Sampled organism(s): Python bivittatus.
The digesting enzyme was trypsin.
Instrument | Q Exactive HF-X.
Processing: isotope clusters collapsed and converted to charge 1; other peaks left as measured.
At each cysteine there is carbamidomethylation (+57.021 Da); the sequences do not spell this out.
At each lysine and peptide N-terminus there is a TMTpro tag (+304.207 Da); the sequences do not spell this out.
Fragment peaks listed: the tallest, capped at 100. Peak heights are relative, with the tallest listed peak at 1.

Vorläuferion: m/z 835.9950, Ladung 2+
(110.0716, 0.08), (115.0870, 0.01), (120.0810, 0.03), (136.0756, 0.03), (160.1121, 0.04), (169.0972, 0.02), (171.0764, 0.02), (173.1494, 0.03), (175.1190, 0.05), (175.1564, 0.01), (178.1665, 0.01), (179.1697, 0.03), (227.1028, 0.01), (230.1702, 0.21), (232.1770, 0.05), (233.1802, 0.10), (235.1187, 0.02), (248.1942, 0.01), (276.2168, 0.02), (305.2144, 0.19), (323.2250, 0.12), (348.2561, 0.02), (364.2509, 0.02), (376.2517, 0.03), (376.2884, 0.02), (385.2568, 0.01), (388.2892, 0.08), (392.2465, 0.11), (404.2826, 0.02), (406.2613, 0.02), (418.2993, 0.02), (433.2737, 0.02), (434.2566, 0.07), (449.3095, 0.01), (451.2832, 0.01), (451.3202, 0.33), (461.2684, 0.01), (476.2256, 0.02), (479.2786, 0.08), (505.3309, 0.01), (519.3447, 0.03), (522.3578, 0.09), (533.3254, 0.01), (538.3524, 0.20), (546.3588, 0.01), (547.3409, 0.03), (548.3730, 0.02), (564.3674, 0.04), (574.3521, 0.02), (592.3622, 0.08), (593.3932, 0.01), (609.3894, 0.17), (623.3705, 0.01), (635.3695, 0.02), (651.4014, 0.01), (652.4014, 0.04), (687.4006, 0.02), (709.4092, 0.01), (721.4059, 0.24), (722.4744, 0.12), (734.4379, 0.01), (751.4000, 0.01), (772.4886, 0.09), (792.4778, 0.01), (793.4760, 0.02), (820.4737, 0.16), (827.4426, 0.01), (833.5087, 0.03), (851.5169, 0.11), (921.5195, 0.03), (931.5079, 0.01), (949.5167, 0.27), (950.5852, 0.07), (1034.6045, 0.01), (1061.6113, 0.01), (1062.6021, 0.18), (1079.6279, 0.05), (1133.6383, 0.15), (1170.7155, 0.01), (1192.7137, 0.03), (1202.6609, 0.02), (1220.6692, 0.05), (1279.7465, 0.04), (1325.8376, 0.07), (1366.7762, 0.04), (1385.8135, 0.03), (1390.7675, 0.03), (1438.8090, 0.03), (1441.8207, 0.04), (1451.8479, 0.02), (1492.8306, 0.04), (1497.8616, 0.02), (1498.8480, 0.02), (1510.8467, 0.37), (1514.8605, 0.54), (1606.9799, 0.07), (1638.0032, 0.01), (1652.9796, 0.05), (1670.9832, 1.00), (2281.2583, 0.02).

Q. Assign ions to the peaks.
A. 451.32 -> y1 +K; 538.35 -> y2 +S; 609.39 -> y3 +A; 722.47 -> y4 +L; 851.52 -> y5 +E; 950.59 -> y6 +V; 1079.63 -> y7 +E; 1192.71 -> y8 +L; 1279.75 -> y9 +S; 392.25 -> b1 +S; 479.28 -> b2 +S; 592.36 -> b3 +L; 721.41 -> b4 +E; 820.47 -> b5 +V; 949.52 -> b6 +E; 1062.60 -> b7 +L; 1133.64 -> b8 +A; 1220.67 -> b9 +S; 833.51 -> y5-18; 1061.61 -> y7-18; 461.27 -> b2-18; 574.35 -> b3-18; 931.51 -> b6-18; 1202.66 -> b9-18; 364.25 -> a1; 451.28 -> a2; 564.37 -> a3; 792.48 -> a5; 921.52 -> a6; 1034.60 -> a7; 1670.98 -> precursor; 305.21 -> cleaved tag

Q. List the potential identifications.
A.
1) SSLEVELASK (99%)

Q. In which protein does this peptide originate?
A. Homeobox protein cut-like (CUX1, A0A9F2NPE1), residues 297 to 306.

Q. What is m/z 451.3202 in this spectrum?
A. m/z 451.3202 is labelled y1, which refers to the last residue (K), charge 1+.